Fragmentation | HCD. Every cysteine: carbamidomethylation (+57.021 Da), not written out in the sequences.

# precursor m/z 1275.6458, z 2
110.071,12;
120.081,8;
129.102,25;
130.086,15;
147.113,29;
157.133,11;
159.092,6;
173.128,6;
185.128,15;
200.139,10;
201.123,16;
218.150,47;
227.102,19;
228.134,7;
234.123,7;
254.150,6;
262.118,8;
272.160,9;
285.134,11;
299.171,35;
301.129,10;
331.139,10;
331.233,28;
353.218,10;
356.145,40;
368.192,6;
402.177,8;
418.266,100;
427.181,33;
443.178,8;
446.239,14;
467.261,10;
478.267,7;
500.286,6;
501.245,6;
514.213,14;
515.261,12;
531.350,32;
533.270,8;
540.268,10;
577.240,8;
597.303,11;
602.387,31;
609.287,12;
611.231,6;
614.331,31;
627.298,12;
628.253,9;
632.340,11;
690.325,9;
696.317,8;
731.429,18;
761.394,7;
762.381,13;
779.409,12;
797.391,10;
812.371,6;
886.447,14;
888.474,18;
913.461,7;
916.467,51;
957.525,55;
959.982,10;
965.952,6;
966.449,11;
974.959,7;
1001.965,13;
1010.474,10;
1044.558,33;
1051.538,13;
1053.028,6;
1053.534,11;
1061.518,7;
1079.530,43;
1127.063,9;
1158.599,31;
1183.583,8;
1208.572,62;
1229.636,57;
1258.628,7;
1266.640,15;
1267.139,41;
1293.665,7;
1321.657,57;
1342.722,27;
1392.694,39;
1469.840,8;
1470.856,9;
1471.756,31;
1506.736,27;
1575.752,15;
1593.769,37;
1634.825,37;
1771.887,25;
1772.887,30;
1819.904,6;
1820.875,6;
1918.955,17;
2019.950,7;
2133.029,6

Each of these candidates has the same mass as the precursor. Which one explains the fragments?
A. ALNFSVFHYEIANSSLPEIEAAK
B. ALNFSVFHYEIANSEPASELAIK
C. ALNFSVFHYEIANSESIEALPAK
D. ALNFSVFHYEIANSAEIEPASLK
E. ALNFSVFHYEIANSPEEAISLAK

Answer: E (ALNFSVFHYEIANSPEEAISLAK).

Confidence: 0.99
Fragment assignments:
  418.27 y4
  1208.57 b10
  1321.66 b11
  1229.64 y12
  957.53 y9
  916.47 b8
  218.15 y2
  1079.53 b9
  1267.14 prec-NH3++
  356.15 int PEE
  1392.69 b12
  1634.83 y15
  1593.77 b14
  299.17 b3
  427.18 int PEEA
  1044.56 y10
  531.35 y5
  1158.60 y11
  1471.76 y14
  602.39 y6
  614.33 b6-H2O
  1772.89 y16 iso1
  147.11 y1
  331.23 y3
  1342.72 y13
  1506.74 b13
  1771.89 y16
  129.10 y1-H2O
  227.10 int PE
  888.47 a8
  731.43 y7
  1918.96 y17
  201.12 y2-NH3
  185.13 b2
  1266.64 prec-H2O++
  130.09 y1-NH3
  1575.75 b14-H2O
  446.24 b4
  886.45 y16++
  762.38 b7-NH3
  1001.97 b18-NH3++
  1051.54 a9
  779.41 b7
  515.26 b5-H2O
  627.30 int PEEAIS
  110.07 immonium H
  1053.53 y19++ iso1
  966.45 b17-NH3++
  632.34 b6
  285.13 int FH
  157.13 a2
  1010.47 b18++
  540.27 int PEEAI
  200.14 y2-H2O
  797.39 b14++
  959.98 y17++
  301.13 int HY
  272.16 int AIS
  533.27 b5
  120.08 immonium F
  577.24 int FHYE
  1183.58 y21++
  262.12 int NF
  443.18 int SPEE
  2019.95 b18
  1061.52 b9-H2O
  974.96 b17++
  228.13 int LN
  761.39 b7-H2O
  234.12 int NF-CO
  1293.67 a11
  254.15 int AIS-H2O
  1053.03 y19++
  965.95 b17-H2O++
  2133.03 b19